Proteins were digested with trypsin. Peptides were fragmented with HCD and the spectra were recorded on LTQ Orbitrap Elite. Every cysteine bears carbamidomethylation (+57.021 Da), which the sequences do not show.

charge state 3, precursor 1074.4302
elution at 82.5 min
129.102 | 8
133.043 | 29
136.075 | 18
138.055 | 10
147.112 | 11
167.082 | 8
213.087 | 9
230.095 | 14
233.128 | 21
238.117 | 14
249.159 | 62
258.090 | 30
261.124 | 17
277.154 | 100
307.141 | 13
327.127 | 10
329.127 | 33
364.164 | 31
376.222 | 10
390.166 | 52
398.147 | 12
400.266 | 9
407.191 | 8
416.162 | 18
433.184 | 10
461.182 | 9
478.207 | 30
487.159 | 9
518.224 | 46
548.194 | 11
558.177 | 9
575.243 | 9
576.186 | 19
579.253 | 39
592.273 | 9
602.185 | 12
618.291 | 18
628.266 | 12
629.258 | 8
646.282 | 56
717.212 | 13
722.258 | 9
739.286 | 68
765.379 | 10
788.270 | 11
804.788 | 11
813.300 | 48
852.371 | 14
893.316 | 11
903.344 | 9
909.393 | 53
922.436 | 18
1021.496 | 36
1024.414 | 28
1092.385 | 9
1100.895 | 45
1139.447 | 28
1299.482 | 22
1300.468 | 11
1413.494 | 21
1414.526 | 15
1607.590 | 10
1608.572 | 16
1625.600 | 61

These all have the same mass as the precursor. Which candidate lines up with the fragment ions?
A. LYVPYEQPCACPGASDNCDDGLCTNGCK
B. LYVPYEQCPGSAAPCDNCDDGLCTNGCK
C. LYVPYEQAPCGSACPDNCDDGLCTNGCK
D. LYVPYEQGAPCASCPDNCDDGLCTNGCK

D: LYVPYEQGAPCASCPDNCDDGLCTNGCK. b and y ions with a match: 15 for A, 16 for B, 18 for C and 20 for D.

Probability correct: 99%
Peak identities:
129.102 y1-H2O
133.043 C(cam) immonium
136.075 Y immonium
147.112 y1
213.087 internal PD
230.095 internal PC-CO
233.128 internal PY-CO
249.159 a2
258.090 internal PC
261.124 internal PY
277.154 b2
307.141 y2
327.127 internal PDN
329.127 internal APC
364.164 y3
376.222 b3
390.166 internal PYE
416.162 internal PCAS
461.182 y4-NH3
478.207 y4
487.159 internal CPDN
518.224 internal PYEQ
575.243 internal PYEQG
576.186 internal PCASC
579.253 y5
602.185 internal PDNCD
646.282 internal PYEQGA
717.212 internal PDNCDD
722.258 y6-NH3
739.286 y6
765.379 b6
804.788 y14-NH3++
813.300 y14++
852.371 y7
893.316 y15++
909.393 y8
1021.496 b9
1024.414 y9
1092.385 y19-NH3++
1100.895 y19++
1139.447 y10
1299.482 y11
1413.494 y12
1414.526 y25-H2O++
1607.590 y14-H2O
1608.572 y14-NH3
1625.600 y14